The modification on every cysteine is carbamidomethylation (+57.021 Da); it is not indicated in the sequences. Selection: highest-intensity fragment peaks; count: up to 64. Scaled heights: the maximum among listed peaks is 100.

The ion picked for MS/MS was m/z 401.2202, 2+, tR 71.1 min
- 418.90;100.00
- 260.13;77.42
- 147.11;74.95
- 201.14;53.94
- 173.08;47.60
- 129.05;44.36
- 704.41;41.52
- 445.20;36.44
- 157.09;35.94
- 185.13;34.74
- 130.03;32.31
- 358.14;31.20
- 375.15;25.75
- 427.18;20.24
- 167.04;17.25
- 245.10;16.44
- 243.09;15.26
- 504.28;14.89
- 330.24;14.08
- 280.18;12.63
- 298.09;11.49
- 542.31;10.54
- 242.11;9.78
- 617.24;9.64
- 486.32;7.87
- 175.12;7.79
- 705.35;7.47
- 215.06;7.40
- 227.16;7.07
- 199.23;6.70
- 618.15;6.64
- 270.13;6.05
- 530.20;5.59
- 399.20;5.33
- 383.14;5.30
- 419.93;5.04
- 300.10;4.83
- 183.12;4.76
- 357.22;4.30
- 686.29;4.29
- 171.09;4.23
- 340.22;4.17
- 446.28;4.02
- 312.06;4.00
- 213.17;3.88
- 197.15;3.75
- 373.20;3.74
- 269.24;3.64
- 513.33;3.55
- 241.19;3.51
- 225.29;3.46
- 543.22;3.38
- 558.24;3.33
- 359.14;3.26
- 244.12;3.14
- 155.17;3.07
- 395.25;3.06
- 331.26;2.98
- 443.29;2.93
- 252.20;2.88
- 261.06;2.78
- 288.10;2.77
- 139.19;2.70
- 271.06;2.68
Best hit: PSLEDLK
Confidence in the match: 0.99
Modified residues: none; Formula: C35H60N8O13; Calculated mass: 800.4280 Da; Share of listed intensity explained: 51%; Cleavages seen: 6 of 6; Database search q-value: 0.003; Peptide ends: one end was not made by the enzyme; Stretches of unproven order: none
Assignments: 129.05 -> y1-H2O; 147.11 -> y1; 157.09 -> a2; 167.04 -> b2-H2O; 185.13 -> b2; 242.11 -> y2-H2O; 243.09 -> y2-NH3; 260.13 -> y2; 270.13 -> a3; 280.18 -> b3-H2O; 298.09 -> b3; 357.22 -> y3-H2O; 375.15 -> y3; 427.18 -> b4; 486.32 -> y4-H2O; 504.28 -> y4; 542.31 -> b5; 543.22 -> b5 isotope; 617.24 -> y5; 686.29 -> y6-H2O; 704.41 -> y6; 705.35 -> y6 isotope

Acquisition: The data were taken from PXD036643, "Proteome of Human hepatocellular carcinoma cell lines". Source species: Homo sapiens. Cells lysed in T-PER with sonication, FASP trypsin digestion, high-pH reversed-phase tip fractionation into six fractions; nanoLC C18 80-min gradient on Orbitrap Fusion Lumos, DDA with HCD and ion-trap MS2. Recorded for this sample: run type: fraction series; strain: HCCLM3; material: cultured cells; health: hepatocellular carcinoma; medium: DMEM with 10% fetal bovine serum; extract: whole-cell lysate tryptic peptides, high-pH reversed-phase fractionated; fraction: 4. Peptides were generated by digestion with trypsin. Ion dissociation was performed by HCD. Expect fragment mass errors of up to 0.5 m/z.